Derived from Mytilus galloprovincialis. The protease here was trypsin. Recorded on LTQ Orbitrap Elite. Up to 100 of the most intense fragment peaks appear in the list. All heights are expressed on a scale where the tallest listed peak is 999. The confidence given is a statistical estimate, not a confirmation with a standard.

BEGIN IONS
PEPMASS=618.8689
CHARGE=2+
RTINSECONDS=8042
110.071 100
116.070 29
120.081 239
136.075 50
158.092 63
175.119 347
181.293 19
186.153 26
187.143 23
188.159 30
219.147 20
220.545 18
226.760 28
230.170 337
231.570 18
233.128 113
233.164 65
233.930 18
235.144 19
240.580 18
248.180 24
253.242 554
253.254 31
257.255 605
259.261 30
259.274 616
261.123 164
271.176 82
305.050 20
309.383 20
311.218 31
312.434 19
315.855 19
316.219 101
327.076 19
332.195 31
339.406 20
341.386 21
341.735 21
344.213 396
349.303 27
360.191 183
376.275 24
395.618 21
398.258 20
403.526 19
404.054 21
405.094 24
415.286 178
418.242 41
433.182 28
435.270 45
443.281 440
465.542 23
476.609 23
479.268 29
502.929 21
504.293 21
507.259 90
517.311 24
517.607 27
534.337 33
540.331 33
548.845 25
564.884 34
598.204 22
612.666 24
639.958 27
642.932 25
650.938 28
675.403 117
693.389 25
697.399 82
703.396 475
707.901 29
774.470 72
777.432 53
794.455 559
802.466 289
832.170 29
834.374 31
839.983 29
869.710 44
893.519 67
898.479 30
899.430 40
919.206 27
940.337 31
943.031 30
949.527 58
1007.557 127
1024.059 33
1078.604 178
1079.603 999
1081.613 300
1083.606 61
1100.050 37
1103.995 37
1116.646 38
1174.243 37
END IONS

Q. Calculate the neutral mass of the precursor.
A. Neutral mass = 2 × (m/z − 1.00728) = 1235.723 Da.

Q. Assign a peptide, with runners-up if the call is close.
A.
1) [TMT6plex]-NVPYVFIR: 0.99

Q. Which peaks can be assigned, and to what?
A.
* 120.081 = Imm-F
* 136.075 = Imm-Y
* 158.092 = y1-NH3
* 175.119 = y1
* 230.170 = whole tag
* 271.176 = y2-NH3
* 316.219 = a1
* 344.213 = b1
* 360.191 = internal-VPY
* 415.286 = a2
* 418.242 = y3-NH3
* 435.270 = y3
* 443.281 = b2
* 507.259 = internal-PYVF
* 517.311 = y4-NH3
* 534.337 = y4
* 540.331 = b3
* 675.403 = a4
* 697.399 = y5
* 703.396 = b4
* 774.470 = a5
* 777.432 = y6-NH3
* 794.455 = y6
* 802.466 = b5
* 893.519 = y7
* 949.527 = b6